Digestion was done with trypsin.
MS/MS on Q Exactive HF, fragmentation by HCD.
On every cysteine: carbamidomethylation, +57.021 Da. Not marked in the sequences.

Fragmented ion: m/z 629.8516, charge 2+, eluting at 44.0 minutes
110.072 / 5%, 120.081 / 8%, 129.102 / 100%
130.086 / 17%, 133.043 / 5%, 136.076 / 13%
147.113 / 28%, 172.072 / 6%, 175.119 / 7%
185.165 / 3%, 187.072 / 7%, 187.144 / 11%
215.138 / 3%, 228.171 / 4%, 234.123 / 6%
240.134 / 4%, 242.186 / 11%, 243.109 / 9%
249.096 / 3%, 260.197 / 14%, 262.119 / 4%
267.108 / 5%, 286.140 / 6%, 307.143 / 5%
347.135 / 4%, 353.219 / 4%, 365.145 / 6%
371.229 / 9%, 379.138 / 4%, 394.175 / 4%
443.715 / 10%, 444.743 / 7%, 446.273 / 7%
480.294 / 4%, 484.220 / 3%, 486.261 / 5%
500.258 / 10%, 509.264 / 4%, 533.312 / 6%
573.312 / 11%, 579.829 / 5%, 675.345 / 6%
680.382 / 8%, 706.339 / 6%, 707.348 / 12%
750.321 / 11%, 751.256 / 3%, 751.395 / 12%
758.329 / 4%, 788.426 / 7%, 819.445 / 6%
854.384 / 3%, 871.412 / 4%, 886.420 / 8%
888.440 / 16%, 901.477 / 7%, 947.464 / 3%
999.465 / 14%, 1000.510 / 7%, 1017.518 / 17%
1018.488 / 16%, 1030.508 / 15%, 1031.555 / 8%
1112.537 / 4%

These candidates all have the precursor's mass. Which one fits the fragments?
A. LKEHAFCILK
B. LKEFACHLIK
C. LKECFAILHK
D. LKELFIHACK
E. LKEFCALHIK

Candidate A, LKEHAFCILK.

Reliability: 99%
What each peak is: y1+ = 147.113; y2+ = 260.197; y4+ = 533.312; y5+ = 680.382; y7++ = 444.743; y8+ = 1017.518; y8++ = 509.264; y9++ = 573.312; b2+ = 242.186; b3+ = 371.229; b7+ = 886.420; b7++ = 443.715; b8++ = 500.258; y1-H2O+ = 129.102; y1-NH3+ = 130.086; b3-H2O+ = 353.219; Imm-H = 110.072; Imm-F = 120.081; Imm-C(cam) = 133.043